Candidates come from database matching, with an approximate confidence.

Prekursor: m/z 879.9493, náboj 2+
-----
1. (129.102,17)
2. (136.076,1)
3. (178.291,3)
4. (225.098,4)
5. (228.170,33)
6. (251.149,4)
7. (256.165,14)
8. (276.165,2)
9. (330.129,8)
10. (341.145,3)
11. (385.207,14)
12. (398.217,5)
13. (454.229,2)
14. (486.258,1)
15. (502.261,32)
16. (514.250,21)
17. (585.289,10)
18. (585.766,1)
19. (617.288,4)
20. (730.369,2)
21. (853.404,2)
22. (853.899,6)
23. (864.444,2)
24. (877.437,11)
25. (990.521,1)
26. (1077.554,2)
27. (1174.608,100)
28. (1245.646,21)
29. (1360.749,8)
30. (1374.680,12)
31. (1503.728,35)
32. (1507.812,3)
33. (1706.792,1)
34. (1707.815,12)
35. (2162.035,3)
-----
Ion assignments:
y2+ +TR 276.17
y4+ +PE 502.26
y5+ +D 617.29
y6+ +L 730.37
y7+ +F 877.44
y8+ +I 990.52
y9+ +S 1077.55
y10+ +P 1174.61
y11+ +A 1245.65
y12+ +E 1374.68
y13+ +E 1503.73
b2+ +(cam)-VV 256.17
b3+ +E 385.21
b4+ +E 514.25
b5+ +A 585.29
b8-H2O+ 864.44
a1+ 129.10
a2+ 228.17
a4+ 486.26
EEA internal 330.13
Suggested sequence: (cam)-VVEEAPSIFLDPETR, probability 0.70

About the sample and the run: The sample under study is from Mus musculus. Digestion enzyme: trypsin. The measurements were made on Orbitrap Fusion Lumos. The software merged each recognised isotope cluster into one peak at charge 1.